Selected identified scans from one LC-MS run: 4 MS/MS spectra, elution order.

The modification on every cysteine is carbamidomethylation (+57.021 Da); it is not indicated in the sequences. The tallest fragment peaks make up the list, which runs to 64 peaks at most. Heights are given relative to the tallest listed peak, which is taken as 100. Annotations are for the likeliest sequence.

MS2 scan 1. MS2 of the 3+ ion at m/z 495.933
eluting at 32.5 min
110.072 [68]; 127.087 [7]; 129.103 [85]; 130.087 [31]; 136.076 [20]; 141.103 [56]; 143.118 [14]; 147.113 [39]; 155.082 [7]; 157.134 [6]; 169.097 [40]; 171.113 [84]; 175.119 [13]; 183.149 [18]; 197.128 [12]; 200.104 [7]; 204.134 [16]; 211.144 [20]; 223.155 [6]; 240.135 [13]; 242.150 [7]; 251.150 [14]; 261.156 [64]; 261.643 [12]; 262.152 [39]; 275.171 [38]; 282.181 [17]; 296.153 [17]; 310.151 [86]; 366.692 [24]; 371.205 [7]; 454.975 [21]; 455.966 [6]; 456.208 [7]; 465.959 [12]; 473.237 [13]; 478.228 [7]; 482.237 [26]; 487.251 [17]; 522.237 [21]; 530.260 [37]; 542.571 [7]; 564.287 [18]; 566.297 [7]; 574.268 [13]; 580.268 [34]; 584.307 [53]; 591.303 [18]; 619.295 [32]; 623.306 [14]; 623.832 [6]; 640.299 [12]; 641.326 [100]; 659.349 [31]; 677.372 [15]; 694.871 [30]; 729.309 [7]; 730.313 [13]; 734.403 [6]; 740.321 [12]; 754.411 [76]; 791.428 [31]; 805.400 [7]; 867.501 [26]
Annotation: 641.326 is y7; 310.151 is b7(2+); 129.103 is y1-H2O; 171.113 is int LG; 754.411 is y8; 110.072 is immonium H; 141.103 is a2; 584.307 is y6; 169.097 is b2; 147.113 is y1; 275.171 is y3; 619.295 is b7; 130.087 is y1-NH3; 659.349 is y14(2+); 694.871 is y15(2+); 867.501 is y9; 482.237 is b6; 366.692 is b8(2+); 591.303 is a7; 487.251 is y5; 143.118 is int LG-CO; 251.150 is int HL; 240.135 is b3; 566.297 is y6-H2O; 155.082 is int GP; 127.087 is int GP-CO; 200.104 is int AAG; 223.155 is int HL-CO; 623.832 is y13(2+)
Possible peptides:
  PAAGGQHLLGPPDGAK, almost certain
Modified residues: none; Explained intensity: 64%; Taxon: Homo sapiens

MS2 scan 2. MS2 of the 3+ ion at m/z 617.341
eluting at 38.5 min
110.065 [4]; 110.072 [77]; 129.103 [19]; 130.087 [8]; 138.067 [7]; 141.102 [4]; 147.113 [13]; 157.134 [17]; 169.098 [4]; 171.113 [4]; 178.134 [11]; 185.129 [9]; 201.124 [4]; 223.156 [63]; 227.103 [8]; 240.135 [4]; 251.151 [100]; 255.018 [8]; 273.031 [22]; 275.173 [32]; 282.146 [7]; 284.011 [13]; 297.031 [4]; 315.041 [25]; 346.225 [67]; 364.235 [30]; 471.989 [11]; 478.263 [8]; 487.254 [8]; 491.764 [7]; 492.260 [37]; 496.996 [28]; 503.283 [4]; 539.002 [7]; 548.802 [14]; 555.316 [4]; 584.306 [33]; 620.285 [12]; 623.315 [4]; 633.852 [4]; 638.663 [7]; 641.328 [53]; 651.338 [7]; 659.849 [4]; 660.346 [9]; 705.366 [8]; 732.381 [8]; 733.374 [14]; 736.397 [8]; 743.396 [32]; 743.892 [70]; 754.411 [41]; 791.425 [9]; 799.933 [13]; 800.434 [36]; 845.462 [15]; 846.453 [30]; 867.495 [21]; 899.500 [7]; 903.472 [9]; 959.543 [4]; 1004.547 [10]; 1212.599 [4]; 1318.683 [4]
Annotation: 251.151 is b2; 110.072 is immonium H; 743.892 is y16(2+); 346.225 is b3-H2O; 223.156 is a2; 641.328 is y7; 754.411 is y8; 492.260 is b10(2+); 800.434 is y17(2+); 584.306 is y6; 275.173 is y3; 846.453 is b9; 364.235 is b3; 867.495 is y9; 129.103 is y1-H2O; 548.802 is b11(2+); 147.113 is y1; 1004.547 is y10; 791.425 is y17-H2O(2+); 130.087 is y1-NH3; 487.254 is y5; 736.397 is y8-H2O; 651.338 is y14-NH3(2+); 240.135 is int PAA; 659.849 is y14(2+); 141.102 is int PA-CO; 201.124 is y2-NH3; 1318.683 is y14; 171.113 is int LG; 169.098 is int PA; 633.852 is b13(2+); 623.315 is y7-H2O
Possible peptides:
  HLLPAAGGQ(+0.98)HLLGPPDGAK, almost certain
Modified residues: deamidation on Q9; Explained intensity: 70%; Taxon: Homo sapiens

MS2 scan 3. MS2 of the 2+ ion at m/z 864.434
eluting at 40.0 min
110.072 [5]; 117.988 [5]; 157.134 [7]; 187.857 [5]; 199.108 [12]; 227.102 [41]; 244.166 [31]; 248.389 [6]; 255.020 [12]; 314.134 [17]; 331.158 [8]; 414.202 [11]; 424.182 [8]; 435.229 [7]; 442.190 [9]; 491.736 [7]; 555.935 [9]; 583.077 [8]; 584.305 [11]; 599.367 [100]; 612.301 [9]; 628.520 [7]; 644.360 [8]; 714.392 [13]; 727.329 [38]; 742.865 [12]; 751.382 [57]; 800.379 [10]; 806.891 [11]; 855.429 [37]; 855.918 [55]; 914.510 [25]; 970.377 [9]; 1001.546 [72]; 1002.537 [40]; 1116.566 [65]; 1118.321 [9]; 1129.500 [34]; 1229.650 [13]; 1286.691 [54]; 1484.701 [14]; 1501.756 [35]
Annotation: 599.367 is y6; 1001.546 is y10; 1116.566 is y11; 751.382 is y15(2+); 855.918 is p-NH3(2+); 1286.691 is y13; 227.102 is b2; 727.329 is b7; 855.429 is p-H2O(2+); 1501.756 is y15; 1129.500 is b11; 244.166 is y2; 914.510 is y9; 314.134 is b3; 1484.701 is b15; 1229.650 is y12; 714.392 is y7; 742.865 is b15(2+); 199.108 is a2; 806.891 is y16-H2O(2+); 414.202 is a4; 584.305 is a6; 612.301 is b6; 442.190 is b4; 424.182 is b4-H2O
Possible peptides:
  PESQGLDSSLDGAARPK, almost certain
Modified residues: none; Explained intensity: 83%; Taxon: Homo sapiens

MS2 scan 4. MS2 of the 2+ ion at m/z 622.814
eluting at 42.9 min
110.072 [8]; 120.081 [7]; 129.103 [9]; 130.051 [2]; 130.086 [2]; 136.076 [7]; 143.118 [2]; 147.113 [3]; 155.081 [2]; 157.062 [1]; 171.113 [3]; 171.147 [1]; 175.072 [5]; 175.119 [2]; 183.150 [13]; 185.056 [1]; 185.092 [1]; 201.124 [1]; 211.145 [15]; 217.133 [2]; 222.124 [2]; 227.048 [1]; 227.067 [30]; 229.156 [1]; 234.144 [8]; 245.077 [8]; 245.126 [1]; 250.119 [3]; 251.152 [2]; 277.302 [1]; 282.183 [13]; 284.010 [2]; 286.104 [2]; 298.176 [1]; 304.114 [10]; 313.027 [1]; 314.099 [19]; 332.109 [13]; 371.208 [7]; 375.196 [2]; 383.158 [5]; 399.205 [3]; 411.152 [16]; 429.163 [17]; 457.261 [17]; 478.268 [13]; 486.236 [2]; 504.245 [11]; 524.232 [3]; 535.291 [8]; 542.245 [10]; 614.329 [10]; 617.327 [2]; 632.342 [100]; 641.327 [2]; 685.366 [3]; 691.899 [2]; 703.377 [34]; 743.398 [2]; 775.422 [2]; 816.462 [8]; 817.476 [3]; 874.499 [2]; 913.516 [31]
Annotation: 632.342 is y6; 703.377 is y7; 913.516 is y9; 227.067 is b2-H2O; 314.099 is b3-H2O; 429.163 is b4; 457.261 is y9(2+); 411.152 is b4-H2O; 211.145 is int PL; 478.268 is y4; 282.183 is int PLA; 183.150 is int PL-CO; 332.109 is b3; 542.245 is b5; 614.329 is y6-H2O; 304.114 is a3; 129.103 is y1-H2O; 535.291 is y5; 245.077 is b2; 816.462 is y8; 234.144 is y2; 120.081 is immonium F; 399.205 is int PGPF; 147.113 is y1; 685.366 is y7-H2O; 524.232 is b5-H2O; 155.081 is int PG; 217.133 is int PF-CO; 486.236 is int PGPFS; 130.086 is y1-NH3; 130.051 is b1; 298.176 is int SPL; 185.092 is int SP; 245.126 is int PF
Possible peptides:
  (+42.01)-SDSPLAPGPFSK, almost certain
Modified residues: acetylation on the N-terminus; Explained intensity: 83%; Taxon: Homo sapiens

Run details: The sample was prepared from Homo sapiens. Fragmentation: HCD.